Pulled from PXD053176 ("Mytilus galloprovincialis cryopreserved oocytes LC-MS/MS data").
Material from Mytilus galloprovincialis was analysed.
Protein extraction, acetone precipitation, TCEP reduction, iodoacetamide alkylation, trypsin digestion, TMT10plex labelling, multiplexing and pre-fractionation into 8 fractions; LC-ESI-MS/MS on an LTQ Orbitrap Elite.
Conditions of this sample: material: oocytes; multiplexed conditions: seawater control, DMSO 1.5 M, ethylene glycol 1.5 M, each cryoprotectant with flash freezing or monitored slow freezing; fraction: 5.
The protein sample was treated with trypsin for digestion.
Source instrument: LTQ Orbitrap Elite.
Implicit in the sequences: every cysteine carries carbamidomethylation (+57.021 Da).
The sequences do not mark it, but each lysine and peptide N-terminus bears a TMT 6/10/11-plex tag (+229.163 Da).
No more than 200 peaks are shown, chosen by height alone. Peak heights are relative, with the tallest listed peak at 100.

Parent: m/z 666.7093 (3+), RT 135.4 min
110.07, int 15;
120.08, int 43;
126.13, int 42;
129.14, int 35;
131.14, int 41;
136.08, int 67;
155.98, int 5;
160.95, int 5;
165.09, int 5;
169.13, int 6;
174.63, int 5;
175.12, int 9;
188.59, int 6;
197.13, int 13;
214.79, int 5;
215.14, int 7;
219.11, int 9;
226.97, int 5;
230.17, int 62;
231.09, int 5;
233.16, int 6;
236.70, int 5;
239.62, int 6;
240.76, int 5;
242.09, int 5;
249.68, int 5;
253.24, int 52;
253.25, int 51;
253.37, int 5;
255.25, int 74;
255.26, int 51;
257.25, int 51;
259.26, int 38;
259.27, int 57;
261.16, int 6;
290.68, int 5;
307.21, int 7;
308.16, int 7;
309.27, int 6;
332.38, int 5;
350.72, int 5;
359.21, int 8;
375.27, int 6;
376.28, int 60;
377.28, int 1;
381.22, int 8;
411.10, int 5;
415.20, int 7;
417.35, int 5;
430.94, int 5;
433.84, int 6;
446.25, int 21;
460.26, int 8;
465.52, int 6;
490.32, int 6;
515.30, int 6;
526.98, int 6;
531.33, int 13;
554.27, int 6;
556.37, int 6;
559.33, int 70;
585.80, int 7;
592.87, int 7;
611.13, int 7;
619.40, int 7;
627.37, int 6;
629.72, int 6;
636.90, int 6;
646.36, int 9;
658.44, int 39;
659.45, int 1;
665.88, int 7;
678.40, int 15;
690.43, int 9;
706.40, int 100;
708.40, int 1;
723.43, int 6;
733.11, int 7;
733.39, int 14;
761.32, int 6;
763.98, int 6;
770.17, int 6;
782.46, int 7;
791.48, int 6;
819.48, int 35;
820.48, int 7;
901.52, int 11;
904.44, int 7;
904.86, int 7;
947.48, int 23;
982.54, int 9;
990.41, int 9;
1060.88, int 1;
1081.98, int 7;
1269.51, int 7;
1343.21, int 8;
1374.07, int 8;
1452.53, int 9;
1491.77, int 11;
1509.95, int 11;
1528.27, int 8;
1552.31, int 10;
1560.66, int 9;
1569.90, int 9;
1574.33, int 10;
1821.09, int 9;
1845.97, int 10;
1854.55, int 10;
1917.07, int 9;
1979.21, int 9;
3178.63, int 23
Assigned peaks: 559.33 (b3), 230.17 (whole tag), 376.28 (y1), 120.08 (imm. F), 126.13 (tag reporter), 131.14 (tag reporter), 129.14 (tag reporter), 819.48 (y6-18), 947.48 (b7), 733.39 (b5), 531.33 (a3), 690.43 (y5), 646.36 (b4), 460.26 (b2), 359.21 (b1), 619.40 (y4), 820.48 (y6-18 iso1), 377.28 (y1 iso1)
Leading candidate: ETVSSVDLTFASGVK (high, 99%)
Formula: C83[13C]8H150N18[15N]2O29
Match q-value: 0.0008
Observed mass: 1997.106 Da
Stretches of unproven order: V6-D7, L8-F10, S12-V14